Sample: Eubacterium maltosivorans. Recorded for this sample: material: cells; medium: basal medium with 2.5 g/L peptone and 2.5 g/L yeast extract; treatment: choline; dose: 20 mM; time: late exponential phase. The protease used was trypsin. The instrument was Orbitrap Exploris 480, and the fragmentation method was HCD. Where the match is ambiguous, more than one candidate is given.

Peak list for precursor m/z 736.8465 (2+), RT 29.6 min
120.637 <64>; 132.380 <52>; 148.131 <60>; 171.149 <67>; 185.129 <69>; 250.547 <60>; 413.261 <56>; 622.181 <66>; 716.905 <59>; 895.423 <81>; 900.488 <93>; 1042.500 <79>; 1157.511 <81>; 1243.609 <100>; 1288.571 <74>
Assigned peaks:
895.423: y7
1042.500: y8 +F
1157.511: y9 +D
1288.571: y10 +M
185.129: b2 +AL
Assignment: ALMDFYNDNTIR
Confidence in the match: fairly confident
Chemical formula: C64H97N17O21S
Monoisotopic mass: 1471.6766 Da
Share of listed intensity explained: 36%
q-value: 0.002
From protein: LD-carboxypeptidase (CPZ25_012765, A0A4P9C9D2)
Protein's organism: Eubacterium maltosivorans
Observed mass: 1471.678 Da